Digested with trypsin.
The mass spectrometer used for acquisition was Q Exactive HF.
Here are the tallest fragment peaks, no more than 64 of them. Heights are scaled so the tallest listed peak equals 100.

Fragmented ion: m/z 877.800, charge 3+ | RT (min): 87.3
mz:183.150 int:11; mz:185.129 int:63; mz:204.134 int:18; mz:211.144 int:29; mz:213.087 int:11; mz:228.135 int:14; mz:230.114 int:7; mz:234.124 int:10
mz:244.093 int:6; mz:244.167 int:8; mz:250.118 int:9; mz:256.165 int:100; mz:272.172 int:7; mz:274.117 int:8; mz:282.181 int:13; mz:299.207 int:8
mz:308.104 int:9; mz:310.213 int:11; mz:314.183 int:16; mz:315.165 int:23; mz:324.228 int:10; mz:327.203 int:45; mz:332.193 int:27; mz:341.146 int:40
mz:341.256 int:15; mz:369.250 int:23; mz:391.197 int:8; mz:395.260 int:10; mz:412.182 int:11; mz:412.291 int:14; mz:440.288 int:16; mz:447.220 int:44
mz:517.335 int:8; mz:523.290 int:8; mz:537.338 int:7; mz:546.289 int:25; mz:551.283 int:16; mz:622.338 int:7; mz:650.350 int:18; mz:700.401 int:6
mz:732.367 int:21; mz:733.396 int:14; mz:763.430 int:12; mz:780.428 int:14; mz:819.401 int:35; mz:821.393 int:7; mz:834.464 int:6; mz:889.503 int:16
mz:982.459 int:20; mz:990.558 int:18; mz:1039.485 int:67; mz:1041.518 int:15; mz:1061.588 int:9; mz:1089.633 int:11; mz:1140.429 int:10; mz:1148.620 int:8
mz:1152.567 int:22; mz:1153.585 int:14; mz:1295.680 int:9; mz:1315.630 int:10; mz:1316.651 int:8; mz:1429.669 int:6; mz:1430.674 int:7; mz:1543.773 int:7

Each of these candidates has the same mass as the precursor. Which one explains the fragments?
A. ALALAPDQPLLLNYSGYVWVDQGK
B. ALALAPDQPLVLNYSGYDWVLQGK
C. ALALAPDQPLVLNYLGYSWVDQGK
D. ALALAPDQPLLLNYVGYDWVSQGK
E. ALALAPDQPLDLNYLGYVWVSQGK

Pick C, ALALAPDQPLVLNYLGYSWVDQGK.

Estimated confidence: 99%
Peak identities:
y2 204.134
y3 332.193
y4 447.220
y5 546.289
y6 732.367
y7 819.401
y8 982.459
y9 1039.485
y10 1152.567
y11 1315.630
y12 1429.669
b2 185.129
b3 256.165
b4 369.250
b5 440.288
b6 537.338
b8 780.428
b10 990.558
b11 1089.633
y3-H2O 314.183
y3-NH3 315.165
a4 341.256
a5 412.291
int PL-CO 183.150
int PL 211.144
int PD 213.087
int LN 228.135
int DQ 244.093
int SW 274.117
int LAP 282.181
int PLV 310.213
int VLN 327.203
int PDQ 341.146
int LNY 391.197
int APDQ 412.182
int PDQPL 551.283
int PDQPLV 650.350
int PLVLNY 700.401
y12+i 1430.674